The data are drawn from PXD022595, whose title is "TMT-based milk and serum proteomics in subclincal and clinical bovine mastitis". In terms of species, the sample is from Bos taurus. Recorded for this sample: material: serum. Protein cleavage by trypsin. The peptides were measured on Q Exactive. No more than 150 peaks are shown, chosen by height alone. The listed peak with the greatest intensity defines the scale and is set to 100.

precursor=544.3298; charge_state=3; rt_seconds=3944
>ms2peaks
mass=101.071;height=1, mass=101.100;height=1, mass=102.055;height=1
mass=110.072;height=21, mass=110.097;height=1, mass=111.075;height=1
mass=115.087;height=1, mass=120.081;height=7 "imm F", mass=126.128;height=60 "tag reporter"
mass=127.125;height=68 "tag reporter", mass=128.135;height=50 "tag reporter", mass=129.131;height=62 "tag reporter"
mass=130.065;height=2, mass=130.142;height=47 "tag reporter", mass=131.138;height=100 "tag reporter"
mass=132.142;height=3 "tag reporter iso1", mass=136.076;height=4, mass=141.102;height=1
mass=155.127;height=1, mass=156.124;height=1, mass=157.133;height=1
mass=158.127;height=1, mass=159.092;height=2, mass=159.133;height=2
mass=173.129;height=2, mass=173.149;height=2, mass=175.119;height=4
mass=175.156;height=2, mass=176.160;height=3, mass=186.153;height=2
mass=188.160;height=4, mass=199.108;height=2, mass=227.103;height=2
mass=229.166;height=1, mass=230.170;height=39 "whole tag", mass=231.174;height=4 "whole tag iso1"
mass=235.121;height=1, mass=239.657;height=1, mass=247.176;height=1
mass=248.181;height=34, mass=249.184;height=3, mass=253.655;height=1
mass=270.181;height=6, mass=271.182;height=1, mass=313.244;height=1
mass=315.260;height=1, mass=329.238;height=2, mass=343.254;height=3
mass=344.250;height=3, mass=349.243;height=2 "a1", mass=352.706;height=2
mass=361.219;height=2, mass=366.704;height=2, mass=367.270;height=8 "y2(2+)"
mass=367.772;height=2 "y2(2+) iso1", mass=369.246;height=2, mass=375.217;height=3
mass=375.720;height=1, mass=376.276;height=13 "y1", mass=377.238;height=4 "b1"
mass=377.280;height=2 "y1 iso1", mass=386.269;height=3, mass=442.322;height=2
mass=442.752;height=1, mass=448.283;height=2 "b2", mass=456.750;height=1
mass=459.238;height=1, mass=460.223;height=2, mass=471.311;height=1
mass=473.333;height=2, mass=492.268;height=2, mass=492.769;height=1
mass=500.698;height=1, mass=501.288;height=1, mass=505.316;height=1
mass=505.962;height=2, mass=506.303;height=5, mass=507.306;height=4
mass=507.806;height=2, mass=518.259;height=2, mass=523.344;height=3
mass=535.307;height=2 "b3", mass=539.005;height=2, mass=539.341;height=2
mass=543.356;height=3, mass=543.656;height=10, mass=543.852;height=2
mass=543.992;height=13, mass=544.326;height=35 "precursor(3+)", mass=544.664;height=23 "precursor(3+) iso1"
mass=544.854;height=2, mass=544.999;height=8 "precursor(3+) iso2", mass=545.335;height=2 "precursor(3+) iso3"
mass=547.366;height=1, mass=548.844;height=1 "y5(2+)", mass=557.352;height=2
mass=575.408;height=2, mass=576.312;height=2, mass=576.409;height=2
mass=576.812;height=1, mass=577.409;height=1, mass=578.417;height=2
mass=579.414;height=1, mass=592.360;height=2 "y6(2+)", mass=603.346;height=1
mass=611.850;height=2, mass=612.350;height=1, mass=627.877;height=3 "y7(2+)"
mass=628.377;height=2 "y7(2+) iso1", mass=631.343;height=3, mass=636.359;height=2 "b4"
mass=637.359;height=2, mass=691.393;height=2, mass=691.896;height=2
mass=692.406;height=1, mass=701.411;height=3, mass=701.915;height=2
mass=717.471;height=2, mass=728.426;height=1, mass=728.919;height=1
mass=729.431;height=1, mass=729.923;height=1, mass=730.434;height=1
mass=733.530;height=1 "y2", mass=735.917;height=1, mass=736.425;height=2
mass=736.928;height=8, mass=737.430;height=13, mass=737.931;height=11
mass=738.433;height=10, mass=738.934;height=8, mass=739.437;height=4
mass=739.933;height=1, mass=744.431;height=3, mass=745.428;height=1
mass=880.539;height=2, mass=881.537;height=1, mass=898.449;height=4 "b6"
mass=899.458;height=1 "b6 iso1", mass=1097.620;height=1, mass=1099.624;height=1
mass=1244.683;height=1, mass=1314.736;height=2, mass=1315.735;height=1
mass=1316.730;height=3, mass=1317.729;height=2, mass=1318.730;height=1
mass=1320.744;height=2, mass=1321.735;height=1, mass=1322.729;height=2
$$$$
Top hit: (tmt)-FASTFDK(tmt)K(tmt)
Conf.: almost certain, 99%
Precursor mass error: -1.4 ppm
Matched intensity: 63%
Bonds covered: 6 of 7
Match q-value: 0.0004
Source protein: SERPINA10 protein (SERPINA10, A5PJ69)
Residues the ladder does not order: F5-D6